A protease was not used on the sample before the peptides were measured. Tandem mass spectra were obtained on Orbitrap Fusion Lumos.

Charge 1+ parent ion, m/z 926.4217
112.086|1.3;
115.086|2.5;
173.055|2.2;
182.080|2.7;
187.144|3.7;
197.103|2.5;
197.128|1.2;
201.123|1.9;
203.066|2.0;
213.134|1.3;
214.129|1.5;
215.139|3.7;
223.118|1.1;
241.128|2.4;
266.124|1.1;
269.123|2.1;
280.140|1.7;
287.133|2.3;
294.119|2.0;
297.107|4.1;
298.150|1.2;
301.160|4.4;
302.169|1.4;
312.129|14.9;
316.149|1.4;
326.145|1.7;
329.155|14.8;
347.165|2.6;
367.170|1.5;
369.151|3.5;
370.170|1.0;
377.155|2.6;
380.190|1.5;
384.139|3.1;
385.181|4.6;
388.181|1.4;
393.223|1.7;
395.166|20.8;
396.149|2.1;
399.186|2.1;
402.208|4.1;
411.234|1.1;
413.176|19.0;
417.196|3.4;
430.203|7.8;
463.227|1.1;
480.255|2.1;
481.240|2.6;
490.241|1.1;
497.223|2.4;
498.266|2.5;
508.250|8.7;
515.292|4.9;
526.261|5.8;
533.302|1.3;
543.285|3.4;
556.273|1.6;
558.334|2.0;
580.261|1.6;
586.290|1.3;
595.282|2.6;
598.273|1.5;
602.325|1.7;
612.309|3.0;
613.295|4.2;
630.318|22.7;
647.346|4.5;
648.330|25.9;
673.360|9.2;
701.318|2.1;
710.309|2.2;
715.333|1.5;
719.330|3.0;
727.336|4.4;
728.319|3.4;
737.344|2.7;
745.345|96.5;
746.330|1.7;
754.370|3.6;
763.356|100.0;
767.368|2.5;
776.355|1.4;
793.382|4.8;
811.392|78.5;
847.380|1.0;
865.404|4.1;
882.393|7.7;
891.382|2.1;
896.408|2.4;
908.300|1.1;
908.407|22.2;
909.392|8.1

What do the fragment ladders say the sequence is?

The precursor sits at m/z 926.4217 with charge 1+, so the neutral mass is 925.414 Da.

Reading from the C-terminal end, the y series starts at water plus a proton (19.018):
y1 182.080: +163.062 = Y
y2 297.107: +115.027 = D
y3 384.139: +87.032 = S
y4 497.223: +113.084 = L/I
y5 598.273: +101.050 = T
y6 754.370: +156.097 = R
y7 811.392: +57.022 = G
The whole peptide (MH+) lies 115.03 above the last y ion, matching D

The b series goes from the N-terminus, and its starting value is a proton (1.007):
b2 173.055: +172.048 = possibly D + G (order not shown)
b3 329.155: +156.100 = R
b4 430.203: +101.048 = T
b5 543.285: +113.082 = L/I
b6 630.318: +87.033 = S
b7 745.345: +115.027 = D
Gap between the last b ion and the whole peptide (MH+, less water): 163.07 = Y

Result: DGRTLSDY, 925.414 Da (calculated). The mass differences alone cannot distinguish L from I.

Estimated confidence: 0.99
Explained peaks:
182.080  y1
297.107  y2
384.139  y3
497.223  y4
598.273  y5
754.370  y6
811.392  y7
173.055  b2
329.155  b3
430.203  b4
543.285  b5
630.318  b6
745.345  b7
580.261  y5-18
737.344  y6-17
793.382  y7-18
413.176  b4-17
526.261  b5-17
612.309  b6-18
613.295  b6-17
727.336  b7-18
728.319  b7-17
301.160  a3
402.208  a4
515.292  a5
602.325  a6
908.407  p-18
909.392  p-17
187.144  internal TL-28
197.128  internal TL-18
201.123  internal LS
203.066  internal SD
214.129  internal GR
215.139  internal TL
302.169  internal TLS
316.149  internal LSD
417.196  internal TLSD
112.086  immonium R-17